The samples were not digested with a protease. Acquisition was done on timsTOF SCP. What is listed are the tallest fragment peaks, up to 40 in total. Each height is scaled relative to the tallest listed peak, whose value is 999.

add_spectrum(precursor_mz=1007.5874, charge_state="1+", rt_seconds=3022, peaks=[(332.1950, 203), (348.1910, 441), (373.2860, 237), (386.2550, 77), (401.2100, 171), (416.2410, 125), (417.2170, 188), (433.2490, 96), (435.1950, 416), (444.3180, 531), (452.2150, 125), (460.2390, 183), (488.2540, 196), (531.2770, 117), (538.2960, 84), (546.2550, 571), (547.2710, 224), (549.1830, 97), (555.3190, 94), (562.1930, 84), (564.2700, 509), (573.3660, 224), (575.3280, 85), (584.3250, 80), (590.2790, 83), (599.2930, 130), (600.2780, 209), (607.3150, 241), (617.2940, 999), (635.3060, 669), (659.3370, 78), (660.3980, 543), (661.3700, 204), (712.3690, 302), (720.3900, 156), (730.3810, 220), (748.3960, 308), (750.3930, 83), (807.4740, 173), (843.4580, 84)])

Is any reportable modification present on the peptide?
None.

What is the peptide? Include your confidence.
SIFSEALLK (secure, 99%)

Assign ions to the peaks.
348.19 b3, 373.29 y3, 401.21 int SEAL, 417.22 b4-H2O, 435.20 int FSEA, 444.32 y4, 546.26 b5-H2O, 564.27 b5, 573.37 y5, 607.32 a6, 617.29 b6-H2O, 635.31 b6, 660.40 y6, 720.39 a7, 730.38 b7-H2O, 748.40 b7, 807.47 y7, 843.46 b8-H2O

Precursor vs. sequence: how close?
Calculated m/z: 1007.5772; error: +10.1 ppm.

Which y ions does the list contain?
y3, y4, y5, y6 and y7.

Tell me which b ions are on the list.
b3, b5, b6 and b7.

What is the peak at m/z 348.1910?
Peak at m/z 348.1910, assigned b3: the first 3 residues (SIF), charge 1+.